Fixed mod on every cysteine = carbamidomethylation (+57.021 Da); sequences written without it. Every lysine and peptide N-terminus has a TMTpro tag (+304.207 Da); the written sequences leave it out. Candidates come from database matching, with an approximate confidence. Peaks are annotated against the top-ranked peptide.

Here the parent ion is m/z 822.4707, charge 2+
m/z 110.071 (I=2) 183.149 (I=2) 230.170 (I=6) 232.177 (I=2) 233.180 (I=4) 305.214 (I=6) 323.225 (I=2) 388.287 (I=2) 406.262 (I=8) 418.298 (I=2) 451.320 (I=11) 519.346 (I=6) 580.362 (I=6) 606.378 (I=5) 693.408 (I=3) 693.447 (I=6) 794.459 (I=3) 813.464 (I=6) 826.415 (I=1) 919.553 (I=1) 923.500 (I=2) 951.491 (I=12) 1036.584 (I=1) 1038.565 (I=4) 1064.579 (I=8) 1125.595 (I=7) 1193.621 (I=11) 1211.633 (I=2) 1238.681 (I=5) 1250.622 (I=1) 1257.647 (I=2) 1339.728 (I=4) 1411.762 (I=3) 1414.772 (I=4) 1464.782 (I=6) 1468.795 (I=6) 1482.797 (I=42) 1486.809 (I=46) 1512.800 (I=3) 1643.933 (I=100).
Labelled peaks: 1643.933 (precursor), 951.491 (b6), 451.320 (y1), 1193.621 (b8), 1064.579 (b7), 406.262 (b1), 1125.595 (y7), 580.362 (y2), 813.464 (precursor-H2O++), 693.447 (y3), 305.214 (tag ion), 519.346 (b2), 606.378 (b3), 1238.681 (y8), 1038.565 (y6), 693.408 (b4), 923.500 (a6), 1036.584 (a7)
Suggested sequence: TLSSEELEK (99%)
Modifications: only the fixed ones
Calculated mass: 1642.9275 Da
Bond coverage: 7 of 8
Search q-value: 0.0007
From protein: Kynurenine formamidase (Afmid, M0RC77)
Organism: Rattus norvegicus
Observed mass: 1642.927 Da
Order not shown by the fragments: none

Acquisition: The sample was sourced from Rattus norvegicus. Sample details: material: hippocampus; time: aged (70 weeks old at start); tmt mix: ethanol gavage and water gavage rats; fraction: 19. The protease used was trypsin. What were the spectra measured on? Q Exactive HF.